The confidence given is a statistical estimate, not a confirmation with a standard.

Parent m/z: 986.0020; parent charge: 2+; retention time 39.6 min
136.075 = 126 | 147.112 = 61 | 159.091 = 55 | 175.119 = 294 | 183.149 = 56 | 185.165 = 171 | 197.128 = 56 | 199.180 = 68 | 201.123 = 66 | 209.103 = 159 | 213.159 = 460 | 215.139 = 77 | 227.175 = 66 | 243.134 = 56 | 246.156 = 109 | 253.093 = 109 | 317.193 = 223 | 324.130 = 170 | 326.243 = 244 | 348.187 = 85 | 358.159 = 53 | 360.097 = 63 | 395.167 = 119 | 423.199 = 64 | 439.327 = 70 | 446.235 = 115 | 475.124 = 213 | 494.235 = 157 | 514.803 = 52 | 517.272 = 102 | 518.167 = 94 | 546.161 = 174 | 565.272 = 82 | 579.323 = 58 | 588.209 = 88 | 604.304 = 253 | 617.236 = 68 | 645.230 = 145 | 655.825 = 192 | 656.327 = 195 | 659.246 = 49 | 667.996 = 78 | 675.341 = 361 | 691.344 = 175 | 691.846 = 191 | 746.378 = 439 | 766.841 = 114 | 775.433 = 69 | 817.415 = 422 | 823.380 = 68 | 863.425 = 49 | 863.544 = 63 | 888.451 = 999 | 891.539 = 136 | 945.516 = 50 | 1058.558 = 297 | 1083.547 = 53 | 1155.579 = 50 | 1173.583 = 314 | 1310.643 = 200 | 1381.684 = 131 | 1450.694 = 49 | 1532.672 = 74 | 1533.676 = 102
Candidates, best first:
1. VLILC[Trioxidation]AHDAVAAAASAEAAR, very likely, 90%
Modifications: trioxidation on C5 | Matched intensity: 78% | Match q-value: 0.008 | Taxon: Coprothermobacter proteolyticus
Assigned peaks:
y10 888.451
b2 213.159
y8 746.378
y9 817.415
y7 675.341
y13 1173.583
y12 1058.558
y1 175.119
y6 604.304
b3 326.243
y3 317.193
int. C[Trioxidation]AHD 475.124
y14 1310.643
y14^2 iso1 656.327
y14^2 655.825
y15^2 iso1 691.846
y15^2 691.344
a2 185.165
int. AHD 324.130
int. AH 209.103
y15 1381.684
int. AHDA 395.167
y4 446.235
y16^2 766.841
y2 246.156
int. HD 253.093
y5 517.272
y16 iso1 1533.676
y16 1532.672
b4 439.327
y17^2 823.380
int. LI-CO 199.180
int. LI 227.175
int. HDAV 423.199
int. C[Trioxidation]AH 360.097
b10 1083.547
y13-H2O 1155.579
b18^2 863.425

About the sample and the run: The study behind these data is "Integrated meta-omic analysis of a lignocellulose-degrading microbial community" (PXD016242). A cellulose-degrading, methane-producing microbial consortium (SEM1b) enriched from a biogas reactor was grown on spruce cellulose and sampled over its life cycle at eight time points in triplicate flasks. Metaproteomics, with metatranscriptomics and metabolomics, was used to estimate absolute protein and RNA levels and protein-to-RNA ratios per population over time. Enzymatic digestion was performed using trypsin. The peptide ions were fragmented by HCD; the mass spectrometer was Q Exactive.